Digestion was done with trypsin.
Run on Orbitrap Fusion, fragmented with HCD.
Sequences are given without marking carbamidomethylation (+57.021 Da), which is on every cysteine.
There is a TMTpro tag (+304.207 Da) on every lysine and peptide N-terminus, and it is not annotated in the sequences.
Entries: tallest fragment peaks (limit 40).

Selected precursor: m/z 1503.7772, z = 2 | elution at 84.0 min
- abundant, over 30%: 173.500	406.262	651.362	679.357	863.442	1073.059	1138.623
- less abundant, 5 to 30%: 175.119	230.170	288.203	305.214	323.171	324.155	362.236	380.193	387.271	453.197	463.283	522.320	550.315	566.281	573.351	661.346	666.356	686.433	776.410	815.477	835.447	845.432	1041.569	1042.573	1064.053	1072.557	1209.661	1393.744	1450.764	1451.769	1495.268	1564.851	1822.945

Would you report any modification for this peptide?
No, none to report.

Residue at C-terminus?
Arginine (R).

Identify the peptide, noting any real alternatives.
TGSEPSPPQGGGSLGPSAPPEEIWVLR, probability 99%

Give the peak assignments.
175.119: y1, 288.203: y2, 387.271: y3, 573.351: y4, 686.433: y5, 815.477: y6, 1041.569: y8, 1138.623: y9, 1209.661: y10, 1393.744: y12, 1450.764: y13, 1072.557: y21++, 406.262: b1, 463.283: b2, 550.315: b3, 679.357: b4, 776.410: b5, 863.442: b6, 1064.053: y21-NH3++, 661.346: b4-H2O, 845.432: b6-H2O, 522.320: a3, 651.362: a4, 835.447: a6, 1495.268: p-NH3++, 323.171: PPQ internal, 324.155: PPE internal, 380.193: PPQG internal, 453.197: PPEE internal, 566.281: PPEEI internal, 305.214: tag ion, 1042.573: y8 isotope, 1073.059: y21++ isotope, 1451.769: y13 isotope

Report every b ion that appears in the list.
b1, b2, b3, b4, b5 and b6.

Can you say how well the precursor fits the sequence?
Compared with the calculated m/z (1503.7782), the error amounts to -0.7 ppm.